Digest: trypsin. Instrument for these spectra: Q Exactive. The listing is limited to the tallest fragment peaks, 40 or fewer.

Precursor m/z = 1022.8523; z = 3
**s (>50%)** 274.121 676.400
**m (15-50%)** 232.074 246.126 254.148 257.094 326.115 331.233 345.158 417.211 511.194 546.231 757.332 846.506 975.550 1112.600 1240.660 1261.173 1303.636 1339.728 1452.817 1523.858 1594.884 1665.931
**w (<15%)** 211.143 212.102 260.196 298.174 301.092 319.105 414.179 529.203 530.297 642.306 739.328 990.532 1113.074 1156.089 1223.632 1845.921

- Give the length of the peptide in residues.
  Its length is 29 residues.

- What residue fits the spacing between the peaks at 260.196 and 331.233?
  The gap comes to 71.037. The residue that fits is alanine (A), residue mass 71.037.

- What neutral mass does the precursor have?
  Subtract 1.00728 from the m/z and multiply the result by 3: 3065.535 Da.

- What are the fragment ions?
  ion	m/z
int(PL)	211.143
int(NP)	212.102
int(C(+57.02)A)	232.074
a2+	246.126
y2+	260.196
b2+	274.121
int(PLS)	298.174
int(C(+57.02)AS)	319.105
y3+	331.233
b3+	345.158
b4-H2O+	414.179
int(PTFA)	417.211
b5-NH3+	529.203
int(PTFAI)	530.297
b5+	546.231
int(PLSTQD)	642.306
y6+	676.400
y8+	846.506
y9+	975.550
y10+	1112.600
y22++	1156.089
y11-NH3+	1223.632
y11+	1240.660
y24++	1261.173
y12+	1339.728
y13+	1452.817
y14+	1523.858
y15+	1594.884
y16+	1665.931

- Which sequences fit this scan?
  1. LC(+57.02)ASNPLSTQDDVAAALVQHEGIPTFAIK - 0.99

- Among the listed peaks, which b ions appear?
  b2, b3 and b5.

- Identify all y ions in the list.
  y2, y3, y6, y8, y9, y10, y11, y12, y13, y14, y15, y16, y22 and y24.